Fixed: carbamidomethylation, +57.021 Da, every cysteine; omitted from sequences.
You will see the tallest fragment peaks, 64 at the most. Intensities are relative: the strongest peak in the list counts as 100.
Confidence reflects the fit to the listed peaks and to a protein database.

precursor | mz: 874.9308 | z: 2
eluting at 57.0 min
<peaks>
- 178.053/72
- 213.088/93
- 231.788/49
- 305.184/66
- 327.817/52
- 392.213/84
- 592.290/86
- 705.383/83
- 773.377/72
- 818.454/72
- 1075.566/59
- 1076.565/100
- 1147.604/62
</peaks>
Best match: GFPDWAEQLIAESTGK - 0.90
Modifications: none
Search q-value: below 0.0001
Source protein: Glucose-6-phosphate isomerase (RAM_14265, A0A9R0NVF2)
Position in protein: 271-286
Species: Amycolatopsis mediterranei
Measured neutral mass: 1747.847 Da
Explained peaks: int. PD (213.088) | y3 (305.184) | y4 (392.213) | y6 (592.290) | y7 (705.383) | y8 (818.454) | y10 (1075.566)

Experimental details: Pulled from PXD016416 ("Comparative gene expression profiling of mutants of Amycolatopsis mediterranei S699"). Source organism: Amycolatopsis mediterranei S699. enzyme=trypsin. The measurements were made on Q Exactive.